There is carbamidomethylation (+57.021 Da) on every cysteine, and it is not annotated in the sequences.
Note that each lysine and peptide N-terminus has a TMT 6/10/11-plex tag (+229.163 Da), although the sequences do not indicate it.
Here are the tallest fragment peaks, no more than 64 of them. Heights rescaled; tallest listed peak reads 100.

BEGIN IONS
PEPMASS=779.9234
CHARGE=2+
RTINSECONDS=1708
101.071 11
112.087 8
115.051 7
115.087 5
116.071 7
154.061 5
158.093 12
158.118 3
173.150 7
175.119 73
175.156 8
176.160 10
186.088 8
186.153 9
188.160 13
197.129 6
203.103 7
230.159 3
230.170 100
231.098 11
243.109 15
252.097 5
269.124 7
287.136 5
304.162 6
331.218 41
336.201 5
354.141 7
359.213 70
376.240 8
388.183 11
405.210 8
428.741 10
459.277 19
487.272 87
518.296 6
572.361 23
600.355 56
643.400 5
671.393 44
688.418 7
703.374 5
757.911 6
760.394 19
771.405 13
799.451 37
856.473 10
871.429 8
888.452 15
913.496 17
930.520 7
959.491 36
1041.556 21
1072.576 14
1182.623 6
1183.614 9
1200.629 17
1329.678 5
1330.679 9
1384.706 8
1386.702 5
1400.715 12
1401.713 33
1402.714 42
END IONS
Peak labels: 175.119 = y_1 | 304.162 = y_2 | 405.210 = y_3 | 518.296 = y_4 | 703.374 = y_6 | 760.394 = y_7 | 888.452 = y_8 | 959.491 = y_9 | 1072.576 = y_10 | 1200.629 = y_11 | 359.213 = b_1 | 487.272 = b_2 | 600.355 = b_3 | 671.393 = b_4 | 799.451 = b_5 | 856.473 = b_6 | 913.496 = b_7 | 1041.556 = b_8 | 158.093 = y_1-NH3 | 287.136 = y_2-NH3 | 388.183 = y_3-NH3 | 871.429 = y_8-NH3 | 1182.623 = y_11-H2O | 1183.614 = y_11-NH3 | 331.218 = a_1 | 459.277 = a_2 | 572.361 = a_3 | 643.400 = a_4 | 771.405 = precursor-NH3++ | 115.051 = int(GG) | 186.088 = int(QG) | 203.103 = int(TE-CO) | 231.098 = int(TE) | 243.109 = int(QGG) | 101.071 = imm Q | 112.087 = imm R-NH3 | 230.170 = whole tag
Peptide: EQLAQGGQLTER, probability 99%
Modifications: only the fixed ones | Molecular formula: C62[13C]4H112N19[15N]O23 | Calculated monoisotopic mass: 1557.8314 Da | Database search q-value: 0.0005 | Measured neutral mass: 1557.832 Da

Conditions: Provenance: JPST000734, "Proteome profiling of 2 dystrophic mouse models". Sample: Mus musculus. Sample conditions: strain: C57BL/6 background; material: tibialis anterior muscle; health: mixed: healthy and Duchenne muscular dystrophy models; multiplexed genotypes: wild type, mdx, mdx52 (3 mice each); fraction: IEF fraction 47. Peptides were produced with trypsin as the protease. The fragmentation method was HCD, and the measurements were made on Q Exactive.